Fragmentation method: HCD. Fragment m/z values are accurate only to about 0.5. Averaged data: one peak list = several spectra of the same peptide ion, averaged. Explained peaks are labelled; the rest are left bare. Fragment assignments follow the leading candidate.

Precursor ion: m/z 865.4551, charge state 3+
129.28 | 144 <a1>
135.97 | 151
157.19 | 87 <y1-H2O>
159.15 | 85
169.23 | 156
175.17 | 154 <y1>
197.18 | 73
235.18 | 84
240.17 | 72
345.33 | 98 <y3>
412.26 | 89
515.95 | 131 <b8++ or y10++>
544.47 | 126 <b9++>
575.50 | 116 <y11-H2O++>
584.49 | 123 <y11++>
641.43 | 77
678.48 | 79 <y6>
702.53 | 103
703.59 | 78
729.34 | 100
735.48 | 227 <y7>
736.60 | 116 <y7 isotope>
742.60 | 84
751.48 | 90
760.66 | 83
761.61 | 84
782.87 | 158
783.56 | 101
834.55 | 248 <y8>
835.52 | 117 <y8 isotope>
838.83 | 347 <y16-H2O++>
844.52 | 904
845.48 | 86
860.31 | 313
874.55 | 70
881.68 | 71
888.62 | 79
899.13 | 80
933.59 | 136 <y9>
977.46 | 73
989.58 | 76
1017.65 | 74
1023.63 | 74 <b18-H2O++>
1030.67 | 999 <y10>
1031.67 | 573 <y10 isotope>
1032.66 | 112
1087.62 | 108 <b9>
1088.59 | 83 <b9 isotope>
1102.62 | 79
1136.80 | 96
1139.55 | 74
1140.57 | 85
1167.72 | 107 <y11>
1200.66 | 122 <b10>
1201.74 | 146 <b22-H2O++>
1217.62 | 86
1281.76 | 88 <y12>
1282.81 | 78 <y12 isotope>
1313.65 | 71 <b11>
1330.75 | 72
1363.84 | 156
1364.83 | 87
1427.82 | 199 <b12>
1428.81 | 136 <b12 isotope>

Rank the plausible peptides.
RQLNM(ox)LEEGLINHPVVGFGELGR
Probability: 99%

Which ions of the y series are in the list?
y1, y3, y6, y7, y8, y9, y10, y11 and y12.